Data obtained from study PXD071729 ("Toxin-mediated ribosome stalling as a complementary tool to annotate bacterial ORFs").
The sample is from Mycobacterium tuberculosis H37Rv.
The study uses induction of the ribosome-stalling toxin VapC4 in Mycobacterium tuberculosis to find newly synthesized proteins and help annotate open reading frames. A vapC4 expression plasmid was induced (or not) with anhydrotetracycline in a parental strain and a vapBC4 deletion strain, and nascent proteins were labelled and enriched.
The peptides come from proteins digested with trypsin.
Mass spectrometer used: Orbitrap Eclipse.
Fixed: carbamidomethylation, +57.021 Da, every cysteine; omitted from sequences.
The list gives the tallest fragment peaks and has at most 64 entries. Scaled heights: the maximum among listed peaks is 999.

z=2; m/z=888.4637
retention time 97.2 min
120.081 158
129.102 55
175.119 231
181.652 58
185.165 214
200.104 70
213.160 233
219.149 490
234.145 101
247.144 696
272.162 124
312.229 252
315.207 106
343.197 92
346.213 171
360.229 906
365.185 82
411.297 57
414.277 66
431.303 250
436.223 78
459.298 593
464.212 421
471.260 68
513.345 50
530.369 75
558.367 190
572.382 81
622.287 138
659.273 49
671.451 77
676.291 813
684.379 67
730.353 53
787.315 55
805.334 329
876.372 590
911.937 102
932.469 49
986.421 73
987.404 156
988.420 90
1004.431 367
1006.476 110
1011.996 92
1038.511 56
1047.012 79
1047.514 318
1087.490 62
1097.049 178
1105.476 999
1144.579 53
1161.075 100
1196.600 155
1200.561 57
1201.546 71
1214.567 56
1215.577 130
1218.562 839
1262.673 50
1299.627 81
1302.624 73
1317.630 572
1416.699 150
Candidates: {"FVLVVLTQAEPDSSDR": "secure"}
Mods: none
Mass error: +1.5 ppm
Share of listed intensity explained: 76%
Bonds covered: 11 of 15
Species: Mycobacterium tuberculosis
Residues the ladder does not order: F1-V2, P11-D12, S13-D15
Peak annotations: 120.081 (imm F), 175.119 (y1), 185.165 (int. VL-CO), 200.104 (int. QA), 213.160 (int. VL), 219.149 (a2), 247.144 (b2), 312.229 (int. VLV), 343.197 (int. LTQ), 360.229 (b3), 411.297 (int. VLVV), 431.303 (a4), 459.298 (b4), 464.212 (y4), 530.369 (a5), 558.367 (b5), 671.451 (b6), 676.291 (y6), 805.334 (y7), 876.372 (y8), 986.421 (y9-H2O), 987.404 (y9-NH3), 1004.431 (y9), 1105.476 (y10), 1200.561 (y11-H2O), 1201.546 (y11-NH3), 1218.562 (y11), 1299.627 (y12-H2O), 1317.630 (y12), 1416.699 (y13)